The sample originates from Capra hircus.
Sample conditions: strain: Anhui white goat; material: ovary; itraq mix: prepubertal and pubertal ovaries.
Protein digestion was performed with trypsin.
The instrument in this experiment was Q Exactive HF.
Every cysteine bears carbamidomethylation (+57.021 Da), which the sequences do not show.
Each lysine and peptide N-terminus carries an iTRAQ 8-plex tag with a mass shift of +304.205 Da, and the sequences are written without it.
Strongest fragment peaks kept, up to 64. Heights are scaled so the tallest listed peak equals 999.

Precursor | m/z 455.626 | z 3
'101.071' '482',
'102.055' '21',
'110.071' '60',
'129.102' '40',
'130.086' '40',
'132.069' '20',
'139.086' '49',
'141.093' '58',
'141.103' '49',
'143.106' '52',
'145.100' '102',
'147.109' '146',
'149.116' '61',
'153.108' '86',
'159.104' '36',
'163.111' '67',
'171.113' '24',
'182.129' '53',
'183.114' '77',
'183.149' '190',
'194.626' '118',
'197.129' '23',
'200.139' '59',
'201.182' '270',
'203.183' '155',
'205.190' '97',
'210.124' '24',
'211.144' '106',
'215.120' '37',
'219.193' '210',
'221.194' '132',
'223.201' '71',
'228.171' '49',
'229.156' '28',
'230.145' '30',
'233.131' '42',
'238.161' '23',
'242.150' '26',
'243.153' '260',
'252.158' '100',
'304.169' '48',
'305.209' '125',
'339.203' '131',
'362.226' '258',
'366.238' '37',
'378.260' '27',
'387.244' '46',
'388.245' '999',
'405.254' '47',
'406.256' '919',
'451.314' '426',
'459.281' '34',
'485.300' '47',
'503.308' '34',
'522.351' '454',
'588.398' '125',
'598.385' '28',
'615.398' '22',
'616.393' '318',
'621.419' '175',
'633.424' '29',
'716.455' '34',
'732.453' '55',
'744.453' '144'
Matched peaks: y(1) (451.314), y(2) (522.351), y(3) (621.419), b(1) (406.256), b(2) (503.308), b(3) (616.393), b(4) (744.453), y(4)-NH3 (732.453), b(2)-H2O (485.300), b(3)-H2O (598.385), a(1) (378.260), a(3) (588.398), a(4) (716.455), internal-PLQ (339.203), immonium Q (101.071), whole tag (305.209)
Candidate: TPLQVAK - almost certain
Formula: C48[13C]14H109N15[15N]2O16 | Cleavages seen: 6 of 6 | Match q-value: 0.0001 | Protein: 26S proteasome non-ATPase regulatory subunit 10 (PSMD10, A0A452DZP0) | Location: 207-213